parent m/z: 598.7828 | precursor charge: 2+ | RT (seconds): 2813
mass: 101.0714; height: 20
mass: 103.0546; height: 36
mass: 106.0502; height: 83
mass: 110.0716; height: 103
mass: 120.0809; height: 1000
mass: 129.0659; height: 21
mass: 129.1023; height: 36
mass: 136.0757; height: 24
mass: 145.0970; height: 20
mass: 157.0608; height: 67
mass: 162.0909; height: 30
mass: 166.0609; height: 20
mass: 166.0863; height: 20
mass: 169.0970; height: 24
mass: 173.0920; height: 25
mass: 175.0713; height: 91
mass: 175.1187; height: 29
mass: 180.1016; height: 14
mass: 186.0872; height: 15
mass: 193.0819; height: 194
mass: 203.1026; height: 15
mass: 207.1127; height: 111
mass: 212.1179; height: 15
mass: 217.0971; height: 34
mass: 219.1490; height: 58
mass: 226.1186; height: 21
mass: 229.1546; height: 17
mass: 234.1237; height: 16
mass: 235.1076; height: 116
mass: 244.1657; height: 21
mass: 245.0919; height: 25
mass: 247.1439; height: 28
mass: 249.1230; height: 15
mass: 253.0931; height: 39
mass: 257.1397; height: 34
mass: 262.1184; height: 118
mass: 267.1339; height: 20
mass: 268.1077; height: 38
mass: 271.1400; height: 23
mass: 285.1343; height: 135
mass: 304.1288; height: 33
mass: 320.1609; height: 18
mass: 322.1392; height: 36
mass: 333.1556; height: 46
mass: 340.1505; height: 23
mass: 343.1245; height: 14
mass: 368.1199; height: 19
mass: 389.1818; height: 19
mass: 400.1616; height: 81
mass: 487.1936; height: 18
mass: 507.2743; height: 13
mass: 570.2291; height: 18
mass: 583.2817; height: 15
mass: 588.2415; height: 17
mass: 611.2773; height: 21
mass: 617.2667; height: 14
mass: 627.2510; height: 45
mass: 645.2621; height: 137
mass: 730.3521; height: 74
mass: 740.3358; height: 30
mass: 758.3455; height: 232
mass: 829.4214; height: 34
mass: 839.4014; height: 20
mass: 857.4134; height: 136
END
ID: FHDSTGIVFSS, 0.99
Molecular formula: C54H77N13O18
Calculated mass: 1195.5510 Da
Precursor mass error: +0.1 ppm
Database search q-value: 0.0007
Precursor neutral mass: 1195.551 Da
Specificity: one end was not made by the enzyme
Annotated peaks: 120.0809 is imm F, 758.3455 is b7+, 193.0819 is y2+, 645.2621 is b6+, 857.4134 is b8+, 285.1343 is b2+, 235.1076 is FS internal, 207.1127 is FS-CO internal, 110.0716 is imm H, 175.0713 is y2-H2O+, 106.0502 is y1+, 400.1616 is b3+, 730.3521 is a7+, 219.1490 is VF-CO internal, 627.2510 is b6-H2O+, 253.0931 is HD internal, 322.1392 is y3-H2O+, 217.0971 is FS-H2O internal, 829.4214 is a8+, 257.1397 is a2+, 740.3358 is b7-H2O+, 247.1439 is VF internal, 340.1505 is y3+, 839.4014 is b8-H2O+, 570.2291 is b5-H2O+, 487.1936 is b4+, 588.2415 is b5+, 617.2667 is a6+

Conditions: The sample was prepared from Synechococcus elongatus PCC 7942 = FACHB-805. Protease: trypsin. Acquisition instrument: Q Exactive.